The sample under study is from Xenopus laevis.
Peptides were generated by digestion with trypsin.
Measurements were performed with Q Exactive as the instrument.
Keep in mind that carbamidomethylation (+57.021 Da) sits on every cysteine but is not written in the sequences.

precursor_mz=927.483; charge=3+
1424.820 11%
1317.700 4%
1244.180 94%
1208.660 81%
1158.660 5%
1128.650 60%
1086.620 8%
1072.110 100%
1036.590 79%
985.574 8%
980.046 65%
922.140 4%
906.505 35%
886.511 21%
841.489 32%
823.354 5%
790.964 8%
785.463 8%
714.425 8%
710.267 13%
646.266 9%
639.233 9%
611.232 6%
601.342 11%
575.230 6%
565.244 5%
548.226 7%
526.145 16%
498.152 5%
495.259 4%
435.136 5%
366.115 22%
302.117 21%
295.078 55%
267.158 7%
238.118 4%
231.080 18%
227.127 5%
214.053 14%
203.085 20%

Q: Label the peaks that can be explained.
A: b2-64 at 231.08; b2 at 295.08; b3-64 at 302.12; b3 at 366.12; a4 at 498.15; b4 at 526.15; b5-64 at 575.23; y6 at 601.34; a5 at 611.23; b5 at 639.23; b6-64 at 646.27; b6 at 710.27; y7 at 714.43; y8 at 785.46; y16^2 at 790.96; b7 at 823.35; y17^2 at 841.49; y9 at 886.51; y10 at 985.57; y11 at 1086.62; y15 at 1424.82

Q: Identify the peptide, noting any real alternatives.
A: M[+15.9949]M[+15.9949]ACLALFETRPGLATVTAIANVAAR - 0.99

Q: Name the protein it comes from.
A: Vitellogenin-A2 (P18709), residues 552 to 577; number of other genes with the same peptide: 1.

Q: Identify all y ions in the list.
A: y6, y7, y8, y9, y10, y11, y15, y16 and y17.

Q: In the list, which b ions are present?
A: b2, b3, b4, b5, b6 and b7.

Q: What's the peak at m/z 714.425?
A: m/z 714.425, ion y7, the last 7 residues (IANVAAR), charge 1+.